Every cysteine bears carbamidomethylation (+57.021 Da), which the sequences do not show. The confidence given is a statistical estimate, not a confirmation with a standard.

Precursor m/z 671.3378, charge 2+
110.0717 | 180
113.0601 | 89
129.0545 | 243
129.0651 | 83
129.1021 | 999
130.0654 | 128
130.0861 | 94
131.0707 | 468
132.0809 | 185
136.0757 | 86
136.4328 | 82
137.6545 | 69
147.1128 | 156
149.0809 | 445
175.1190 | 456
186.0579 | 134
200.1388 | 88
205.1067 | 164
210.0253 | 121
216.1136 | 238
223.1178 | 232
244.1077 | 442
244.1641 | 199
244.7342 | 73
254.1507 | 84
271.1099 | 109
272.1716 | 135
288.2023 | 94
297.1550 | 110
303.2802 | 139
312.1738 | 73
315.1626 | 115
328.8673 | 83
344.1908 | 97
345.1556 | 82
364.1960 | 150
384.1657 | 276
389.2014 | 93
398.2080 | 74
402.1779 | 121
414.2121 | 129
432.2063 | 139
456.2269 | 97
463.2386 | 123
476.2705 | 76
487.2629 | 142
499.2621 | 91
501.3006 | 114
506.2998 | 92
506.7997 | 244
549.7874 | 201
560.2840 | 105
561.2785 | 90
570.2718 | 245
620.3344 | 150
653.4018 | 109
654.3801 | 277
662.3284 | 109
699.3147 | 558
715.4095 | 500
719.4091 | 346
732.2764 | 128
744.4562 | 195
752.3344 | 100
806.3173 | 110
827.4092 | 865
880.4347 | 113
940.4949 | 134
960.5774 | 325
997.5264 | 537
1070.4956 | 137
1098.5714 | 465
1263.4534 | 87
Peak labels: 175.12 [y1 +R], 312.17 [y2 +H], 456.23 [y4 +SG], 570.27 [y5 +N], 699.31 [y6 +E], 827.41 [y7 +K], 414.21 [y7++], 940.49 [y8 +I], 997.53 [y9 +G], 499.26 [y9++], 1098.57 [y10 +T], 549.79 [y10++], 244.11 [b2 +GW], 345.16 [b3 +T], 402.18 [b4 +G], 384.17 [b4-H2O], 216.11 [a2], 662.33 [precursor-H2O++], 110.07 [imm. H]
Ranking:
- GWTGIKENSGHR (99%)
Mass error: +1.9 ppm; Source protein: Transmembrane protein 131 (TMEM131, Q92545); Residues: 790-801; Protein's organism: Homo sapiens; Observed mass: 1340.661 Da; Order not shown by the fragments: G1-W2, S9-G10

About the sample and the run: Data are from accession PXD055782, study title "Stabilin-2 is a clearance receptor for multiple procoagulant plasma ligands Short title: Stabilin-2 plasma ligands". Sample: Homo sapiens. Sample conditions: material: cultured cells incubated with human plasma; treatment: human plasma and biotin (TurboID proximity labeling); extract: streptavidin pull-down of biotinylated proteins. Proteins were proteolysed with trypsin. Acquired on Q Exactive with HCD.